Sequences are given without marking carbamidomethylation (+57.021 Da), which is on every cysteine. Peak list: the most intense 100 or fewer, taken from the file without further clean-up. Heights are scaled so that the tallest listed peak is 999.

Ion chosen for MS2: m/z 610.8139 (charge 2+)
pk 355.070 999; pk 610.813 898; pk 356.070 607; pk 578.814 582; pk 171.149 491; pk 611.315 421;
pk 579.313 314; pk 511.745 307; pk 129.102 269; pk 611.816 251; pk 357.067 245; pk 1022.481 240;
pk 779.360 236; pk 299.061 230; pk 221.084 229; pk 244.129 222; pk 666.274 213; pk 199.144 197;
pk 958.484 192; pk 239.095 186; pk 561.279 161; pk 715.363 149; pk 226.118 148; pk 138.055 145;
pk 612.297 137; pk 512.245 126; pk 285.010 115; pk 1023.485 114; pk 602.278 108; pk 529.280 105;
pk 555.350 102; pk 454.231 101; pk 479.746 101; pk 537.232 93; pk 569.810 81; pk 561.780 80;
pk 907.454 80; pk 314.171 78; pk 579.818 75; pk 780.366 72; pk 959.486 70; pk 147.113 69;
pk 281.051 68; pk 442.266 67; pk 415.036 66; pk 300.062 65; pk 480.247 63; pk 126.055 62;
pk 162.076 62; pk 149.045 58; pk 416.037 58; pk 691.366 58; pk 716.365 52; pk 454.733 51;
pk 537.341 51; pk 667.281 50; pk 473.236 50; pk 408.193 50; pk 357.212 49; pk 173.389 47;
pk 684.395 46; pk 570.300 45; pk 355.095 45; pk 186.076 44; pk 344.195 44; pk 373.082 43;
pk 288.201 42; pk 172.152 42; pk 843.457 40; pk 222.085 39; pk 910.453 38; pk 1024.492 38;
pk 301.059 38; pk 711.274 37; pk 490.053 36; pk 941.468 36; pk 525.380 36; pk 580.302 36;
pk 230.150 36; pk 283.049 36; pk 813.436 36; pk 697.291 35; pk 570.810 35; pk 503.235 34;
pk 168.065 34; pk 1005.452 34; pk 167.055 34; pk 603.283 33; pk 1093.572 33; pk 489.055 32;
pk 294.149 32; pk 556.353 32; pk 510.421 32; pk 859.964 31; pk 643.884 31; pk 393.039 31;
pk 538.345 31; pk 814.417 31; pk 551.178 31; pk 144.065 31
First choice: no reliable match
Measured neutral mass: 1219.613 Da

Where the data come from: The sample: organism: human gut microbiota; material: fecal microbes (stool). Proteolytic enzyme: trypsin. Fragmentation: HCD; instrument: Orbitrap Fusion.